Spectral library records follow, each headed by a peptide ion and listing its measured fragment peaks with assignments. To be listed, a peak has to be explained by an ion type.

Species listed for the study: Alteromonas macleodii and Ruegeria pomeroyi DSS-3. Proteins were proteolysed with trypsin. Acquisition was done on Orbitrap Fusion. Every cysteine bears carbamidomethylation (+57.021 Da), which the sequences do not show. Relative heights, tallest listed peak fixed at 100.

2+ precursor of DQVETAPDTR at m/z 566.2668
[244.093, 100.0] b2+
[276.167, 77.4] y2+
[789.374, 53.5] y7+
[888.443, 44.1] y8+
[660.331, 37.1] y6+
[227.066, 17.8] b2-NH3+
[488.245, 16.1] y4+
[559.282, 15.1] y5+
[175.119, 13.8] y1+
[343.161, 11.6] b3+
[771.364, 11.1] y7-H2O+
[471.220, 10.7] y4-NH3+
[226.082, 9.1] b2-H2O+
[216.099, 6.5] a2+
[213.087, 4.0] PD internal
[173.092, 2.2] TA internal
[158.092, 2.1] y1-NH3+
[259.139, 2.1] y2-NH3+
[455.176, 2.0] b4-NH3+
[870.435, 1.7] y8-H2O+
[228.134, 1.4] QV internal
[325.150, 1.3] b3-H2O+
[326.136, 1.3] b3-NH3+
Assignment confidence: confident, 99%

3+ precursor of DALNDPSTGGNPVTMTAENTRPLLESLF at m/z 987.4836
[529.226, 100.0] b5+
[1042.442, 94.5] b11+
[514.226, 93.1] PSTGGN internal
[187.072, 77.5] b2+
[343.162, 76.3] LND internal
[300.155, 75.8] b3+
[166.087, 60.9] y1+
[1318.713, 48.9] y11+
[279.171, 42.8] y2+
[280.166, 41.4] PVT-H2O internal
[414.199, 40.3] b4+
[159.076, 36.8] a2+
[1389.740, 33.1] y12+
[1722.868, 33.1] y15+
[1491.792, 31.9] y13+ M+1
[1025.413, 31.3] b11-NH3+
[818.469, 28.6] y7+
[1490.785, 26.7] y13+
[1189.654, 26.4] y10+
[298.177, 26.3] PVT internal
[974.562, 24.4] y8+
[1238.567, 22.7] b13+
[814.358, 21.7] b8+
[453.271, 21.6] PLLE internal
[324.229, 20.1] PLL internal
[272.161, 19.4] a3+
[540.303, 19.4] PLLES internal
[512.201, 19.1] b5-NH3+
[928.410, 17.8] b10+
[796.352, 17.1] b8-H2O+
[626.281, 15.3] b6+
[311.172, 14.5] NPV internal
Assignment confidence: confident, 99%

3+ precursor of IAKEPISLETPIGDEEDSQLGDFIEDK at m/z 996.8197
[823.382, 100.0] y7+
[936.465, 61.7] y8+
[183.149, 53.9] PI-CO internal
[442.266, 53.6] b4+
[651.334, 46.8] y5+
[262.139, 45.8] y2+
[1082.610, 45.4] b10+
[373.172, 45.0] y3-H2O+
[391.182, 44.2] y3+
[1696.716, 39.6] y15+
[1266.583, 37.4] y11+
[953.931, 36.7] y17++
[1151.554, 36.6] y10+
[504.268, 33.8] y4+
[383.192, 26.5] PIGD internal
[211.144, 25.9] PI internal
[1395.620, 21.9] y12+
[243.133, 21.6] LE internal
[540.303, 19.6] PISLE internal
[1906.857, 18.9] y17+
[981.568, 18.7] b9+
[201.123, 18.3] IS internal
[215.139, 17.5] LE-CO internal
[852.523, 17.5] b8+
[1524.676, 16.6] y13+
[1047.501, 15.1] y9-NH3+
[173.128, 15.0] IS-CO internal
[739.434, 14.9] b7+
[1292.738, 14.1] b12+
[200.139, 13.3] AK internal
[1639.680, 13.2] y14+
[766.357, 13.2] y6+
[539.319, 12.3] b5+
[298.176, 11.8] PIS internal
[329.181, 11.7] AKE internal
[320.123, 11.7] GDF internal
[433.206, 11.3] LGDF internal
[641.353, 10.5] PISLET internal
[512.235, 10.1] PIGDE internal
[216.097, 10.0] SQ internal
[268.165, 10.0] PIG internal
[641.275, 9.9] PIGDEE internal
[1004.459, 9.8] y18++
[1378.596, 9.3] y12-NH3+
[431.213, 8.7] SLET internal
[468.281, 8.6] KEPI internal
[312.191, 8.6] TPI internal
[313.223, 8.5] b3+
[173.056, 8.4] GD internal
[185.128, 8.4] b2+
[330.166, 8.0] SLE internal
[944.923, 7.9] y17-H2O++
[424.254, 7.7] b4-H2O+
[1809.804, 7.3] y16+
[157.133, 7.1] a2+
[1377.618, 7.0] y12-H2O+
Assignment confidence: confident, 99%

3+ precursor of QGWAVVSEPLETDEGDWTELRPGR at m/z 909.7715
[1093.522, 100.0] y19++
[935.950, 93.8] y16++
[1043.989, 92.8] y18++
[426.176, 76.0] b4-NH3+
[355.139, 64.0] b3-NH3+
[159.092, 58.9] imm. W
[372.166, 46.8] b3+
[1178.575, 43.9] y21++
[1143.056, 41.3] y20++
[1014.549, 39.5] y8+
[658.321, 37.6] y11++
[329.193, 34.2] y3+
[525.247, 27.4] b5-NH3+
[168.077, 26.1] b2-H2O+
[903.770, 24.7] precursor-H2O+++
[186.087, 24.6] b2+
[443.203, 24.3] b4+
[425.193, 23.1] b4-H2O+
[507.777, 22.4] y8++
[175.119, 19.2] y1+
[1000.470, 16.7] y17++
[1271.626, 15.6] y22++
[556.262, 15.5] PLETD internal
[766.360, 15.1] y13++
[315.145, 15.0] GWA internal
[598.382, 14.9] y5+
[542.271, 12.3] b5+
[514.278, 12.1] a5+
[524.265, 11.8] b5-H2O+
[991.468, 11.6] y17-H2O++
[414.213, 11.5] GWAV internal
[183.150, 10.5] PL-CO internal
[258.125, 10.3] WA internal
[1316.638, 10.2] y11+ M+1
[354.155, 10.0] b3-H2O+
[340.188, 9.9] EPL internal
[158.093, 9.7] a2+
[211.144, 9.6] PL internal
[593.801, 9.2] y10++
[244.110, 9.1] GW internal
[927.437, 8.8] y16-NH3++
[171.112, 8.8] AV internal
[1084.522, 8.1] y19-H2O++
[1315.638, 7.6] y11+
[312.169, 6.6] y3-NH3+
[1169.575, 6.5] y10-NH3+
[357.192, 6.5] WAV internal
[997.517, 6.3] y8-NH3+
[1186.595, 6.2] y10+
[314.137, 5.9] SEP internal
[344.171, 5.7] a3+
[227.102, 5.2] EP internal
[623.330, 5.1] b6-H2O+
Assignment confidence: confident, 99%

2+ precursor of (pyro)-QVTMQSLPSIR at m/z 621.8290
[472.288, 100.0] y4+
[672.403, 72.6] y6+
[312.155, 51.2] b3+
[800.461, 48.5] y7+
[175.119, 19.5] y1+
[585.372, 19.5] y5+
[783.438, 15.1] y7-NH3+
[205.100, 14.4] TM-CO internal
[455.261, 13.8] y4-NH3+
[260.106, 11.6] MQ internal
[157.097, 11.1] PS-CO internal
[443.195, 10.6] b4+
[294.144, 9.2] b3-H2O+
[640.276, 8.1] b6-H2O+
[391.729, 7.7] y7-H2O++
[425.186, 7.7] b4-H2O+
[233.095, 7.2] TM internal
[782.451, 7.0] y7-H2O+
[931.502, 5.5] y8+
[198.087, 5.4] QS-H2O internal
[375.235, 5.3] y3+
[216.098, 5.2] QS internal
[361.153, 4.9] TMQ internal
[658.286, 4.3] b6+
[183.113, 4.2] a2+
[284.159, 4.1] a3+
[185.092, 3.5] PS internal
[311.172, 3.3] QSL-H2O internal
[288.203, 3.3] y2+
[454.274, 3.2] y4-H2O+
[211.107, 3.1] b2+
[201.123, 3.0] VT internal
[347.138, 3.0] MQS internal
[271.176, 3.0] y2-NH3+
[173.128, 2.9] VT-CO internal
[329.126, 2.6] MQS-H2O internal
[298.175, 2.5] SLP internal
[654.391, 2.1] y6-H2O+
[571.256, 2.0] b5+
[460.221, 1.9] VTMQ internal
[415.201, 1.7] a4+
[280.165, 1.7] SLP-H2O internal
[158.092, 1.7] y1-NH3+
[167.081, 1.7] PS-H2O internal
[568.346, 1.5] y5-NH3+
[358.208, 1.5] y3-NH3+
[329.183, 1.3] QSL internal
Assignment confidence: confident, 99%

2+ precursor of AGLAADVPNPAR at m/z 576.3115
[554.304, 100.0] y5+
[653.372, 63.3] y6+
[242.150, 53.4] b3+
[839.437, 49.4] y8+
[768.399, 44.9] y7+
[910.473, 36.8] y9+
[175.119, 31.5] y1+
[313.187, 15.8] b4+
[258.108, 12.7] AAD internal
[326.181, 12.3] y3-NH3+
[285.192, 11.6] a4+
[537.279, 8.4] y5-NH3+
[356.229, 7.7] a5+
[158.092, 4.7] y1-NH3+
[214.154, 4.0] a3+
[457.249, 3.8] y4+
[224.139, 3.7] b3-H2O+
[481.241, 3.4] b6-H2O+
[384.226, 3.4] b5+
[286.139, 2.9] ADV internal
Assignment confidence: confident, 99%